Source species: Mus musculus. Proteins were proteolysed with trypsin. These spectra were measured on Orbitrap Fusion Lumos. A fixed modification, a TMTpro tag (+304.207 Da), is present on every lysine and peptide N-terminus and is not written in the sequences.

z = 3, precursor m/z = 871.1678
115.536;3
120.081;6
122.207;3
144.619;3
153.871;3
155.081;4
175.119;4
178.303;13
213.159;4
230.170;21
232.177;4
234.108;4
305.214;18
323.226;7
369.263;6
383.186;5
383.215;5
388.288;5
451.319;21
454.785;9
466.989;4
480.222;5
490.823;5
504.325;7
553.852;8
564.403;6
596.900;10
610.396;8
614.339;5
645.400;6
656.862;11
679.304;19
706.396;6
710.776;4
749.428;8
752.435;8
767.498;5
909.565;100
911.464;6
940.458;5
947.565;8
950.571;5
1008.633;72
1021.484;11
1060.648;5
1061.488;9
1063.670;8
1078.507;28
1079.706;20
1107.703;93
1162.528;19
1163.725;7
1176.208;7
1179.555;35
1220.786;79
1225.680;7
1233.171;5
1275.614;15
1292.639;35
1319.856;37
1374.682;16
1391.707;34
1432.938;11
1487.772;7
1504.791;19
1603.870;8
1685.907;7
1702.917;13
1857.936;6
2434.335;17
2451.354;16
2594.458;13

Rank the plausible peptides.
KGDVVIVLTGWRPGSGFTN
Certainty: near certain

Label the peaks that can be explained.
* 120.081 = imm(F)
* 155.081 = int. PG
* 213.159 = int. VI
* 234.108 = y2
* 305.214 = whole tag
* 369.263 = b1^2
* 679.304 = y7
* 767.498 = b9^2
* 909.565 = b3
* 1008.633 = b4
* 1021.484 = y9
* 1061.488 = y10-NH3
* 1078.507 = y10
* 1079.706 = a5
* 1107.703 = b5
* 1162.528 = y11-NH3
* 1179.555 = y11
* 1220.786 = b6
* 1275.614 = y12-NH3
* 1292.639 = y12
* 1319.856 = b7
* 1374.682 = y13-NH3
* 1391.707 = y13
* 1432.938 = b8
* 1487.772 = y14-NH3
* 1504.791 = y14
* 1603.870 = y15
* 1685.907 = y16-NH3
* 1702.917 = y16
* 1857.936 = y18-NH3

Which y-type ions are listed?
y2, y7, y9, y10, y11, y12, y13, y14, y15 and y16.

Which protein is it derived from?
Pyruvate kinase PKM (Pkm, P52480), residues 505 to 523.

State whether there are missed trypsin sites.
1 skipped, after K1.

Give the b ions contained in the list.
b1, b3, b4, b5, b6, b7, b8 and b9.